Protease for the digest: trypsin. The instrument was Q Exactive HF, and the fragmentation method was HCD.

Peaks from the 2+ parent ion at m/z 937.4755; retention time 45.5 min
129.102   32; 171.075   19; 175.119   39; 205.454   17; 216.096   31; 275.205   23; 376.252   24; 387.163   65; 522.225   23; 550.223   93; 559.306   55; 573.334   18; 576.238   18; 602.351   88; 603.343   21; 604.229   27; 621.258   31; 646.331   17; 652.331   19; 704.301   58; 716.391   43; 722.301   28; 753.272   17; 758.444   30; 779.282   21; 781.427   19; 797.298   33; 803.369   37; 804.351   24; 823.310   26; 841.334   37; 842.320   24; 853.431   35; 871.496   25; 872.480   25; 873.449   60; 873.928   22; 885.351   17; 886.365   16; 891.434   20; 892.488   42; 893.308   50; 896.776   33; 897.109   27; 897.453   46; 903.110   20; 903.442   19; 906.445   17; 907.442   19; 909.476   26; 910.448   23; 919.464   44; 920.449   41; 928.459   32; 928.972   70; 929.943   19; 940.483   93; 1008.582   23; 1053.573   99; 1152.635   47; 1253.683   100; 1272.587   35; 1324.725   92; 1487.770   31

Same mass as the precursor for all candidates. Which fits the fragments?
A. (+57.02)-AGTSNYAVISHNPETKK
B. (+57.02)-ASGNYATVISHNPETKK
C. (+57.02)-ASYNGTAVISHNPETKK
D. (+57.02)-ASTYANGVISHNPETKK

B

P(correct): 85%
Fragment annotation: y1-18 (129.102), b2 (216.096), y2 (275.205), y3 (376.252), b4 (387.163), a5 (522.225), b5 (550.223), y5 (602.351), b6-17 (604.229), b6 (621.258), b7-18 (704.301), y6 (716.391), b7 (722.301), b8-18 (803.369), b8-17 (804.351), y16^2 (873.449), parent-18^2 (928.459), parent-17^2 (928.972), y8 (940.483), y9 (1053.573), y10 (1152.635), y11 (1253.683), b12 (1272.587), y12 (1324.725), y13 (1487.770)